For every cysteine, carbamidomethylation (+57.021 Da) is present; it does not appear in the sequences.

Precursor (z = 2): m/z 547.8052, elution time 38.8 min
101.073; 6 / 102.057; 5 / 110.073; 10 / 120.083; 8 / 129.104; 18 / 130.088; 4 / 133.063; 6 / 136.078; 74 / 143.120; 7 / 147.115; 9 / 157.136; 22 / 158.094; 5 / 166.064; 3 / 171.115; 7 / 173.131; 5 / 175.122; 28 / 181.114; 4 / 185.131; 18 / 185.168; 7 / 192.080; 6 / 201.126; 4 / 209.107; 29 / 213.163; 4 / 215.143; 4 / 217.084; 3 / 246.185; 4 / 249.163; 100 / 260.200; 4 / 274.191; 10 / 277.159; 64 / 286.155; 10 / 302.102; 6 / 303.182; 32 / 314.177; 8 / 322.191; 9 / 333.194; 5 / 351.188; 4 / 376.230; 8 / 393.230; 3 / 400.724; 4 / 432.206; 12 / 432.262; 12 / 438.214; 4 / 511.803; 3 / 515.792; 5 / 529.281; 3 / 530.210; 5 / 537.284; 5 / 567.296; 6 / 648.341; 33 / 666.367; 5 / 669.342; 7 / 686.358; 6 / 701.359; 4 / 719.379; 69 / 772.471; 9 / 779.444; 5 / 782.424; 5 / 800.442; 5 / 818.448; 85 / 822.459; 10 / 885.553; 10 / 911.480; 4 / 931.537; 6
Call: YLVATDVASR, probability 0.99
Mods: none | Formula: C48H79N13O16 | Calculated mass: 1093.5768 Da | Precursor mass error: +17.4 ppm | Intensity explained: 60% | Bonds covered: 7 of 9 | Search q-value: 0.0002
Ion assignments: 136.078 immonium Y, 143.120 int VA-CO, 158.094 y1-NH3, 171.115 int VA, 175.122 y1, 185.168 int LV-CO, 213.163 int LV, 217.084 int TD, 249.163 a2, 277.159 b2, 333.194 y3, 351.188 y7-H2O++, 376.230 b3, 400.724 y8-H2O++, 432.262 y4, 529.281 y5-H2O, 648.341 y6, 719.379 y7, 800.442 y8-H2O, 818.448 y8, 931.537 y9
Probable second peptide in the scan: AHLALAQELK [z=2] - 147.115 y1, 209.107 b2, 260.200 y2, 322.191 b3, 393.230 b4, 772.471 y7, 885.553 y8

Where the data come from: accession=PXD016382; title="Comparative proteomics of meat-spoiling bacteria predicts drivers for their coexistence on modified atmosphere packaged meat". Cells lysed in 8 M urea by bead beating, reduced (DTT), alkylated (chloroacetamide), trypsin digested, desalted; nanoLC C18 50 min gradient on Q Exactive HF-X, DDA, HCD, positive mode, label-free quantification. Recorded for this sample: material: bacterial cells; medium: meat simulation medium; time: exponential growth phase. Proteolysis was carried out with trypsin. Acquisition details: instrument Q Exactive HF-X, fragmentation HCD.